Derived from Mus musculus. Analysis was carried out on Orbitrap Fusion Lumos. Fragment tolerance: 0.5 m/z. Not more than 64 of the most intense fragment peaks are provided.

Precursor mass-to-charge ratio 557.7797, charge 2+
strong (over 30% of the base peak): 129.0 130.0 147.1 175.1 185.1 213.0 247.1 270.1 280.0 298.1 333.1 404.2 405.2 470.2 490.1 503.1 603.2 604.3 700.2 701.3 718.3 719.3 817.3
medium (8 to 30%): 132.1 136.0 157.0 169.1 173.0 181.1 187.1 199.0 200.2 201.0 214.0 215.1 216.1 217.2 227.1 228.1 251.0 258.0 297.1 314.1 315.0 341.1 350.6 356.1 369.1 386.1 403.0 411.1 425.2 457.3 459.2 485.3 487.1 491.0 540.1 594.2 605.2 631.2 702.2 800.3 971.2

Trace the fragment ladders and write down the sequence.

The precursor has m/z 557.7797 and charge 2+, which gives a neutral mass of 1113.545 Da.

y ions: C-terminus first, starting mass water plus a proton (19.018):
y1 147.1: +128.1 = K/Q
y ion 333.1: +186.0 = a gap consistent with W, or A + D, or E + G, or S + V
y ion 404.2: +71.1 = A
y ion 503.1: +98.9 = V
y ion 604.3: +101.2 = T
y ion 718.3: +114.0 = N
y ion 817.3: +99.0 = V
Final y -> MH+: 297.3 = an unresolved gap

Partial sequence: (297.3 Da)VNTVA(186.0 Da)(K/Q).

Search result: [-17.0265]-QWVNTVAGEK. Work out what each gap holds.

297.3 = [-17.0265]-QW (calculated 297.111)
186.0 = GE (calculated 186.064)
Total: 1113.545 Da calculated, 1113.545 Da from the precursor.

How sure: 0.99
Assigned peaks:
m/z 147.1: y1
m/z 333.1: y3
m/z 404.2: y4
m/z 503.1: y5
m/z 604.3: y6
m/z 718.3: y7
m/z 817.3: y8
m/z 298.1: b2
m/z 129.0: y1-H2O
m/z 386.1: y4-H2O
m/z 800.3: y8-NH3
m/z 280.0: b2-H2O
m/z 594.2: b5-H2O
m/z 270.1: a2
m/z 369.1: a3
m/z 405.2: y4 iso1
m/z 605.2: y6 iso1
m/z 719.3: y7 iso1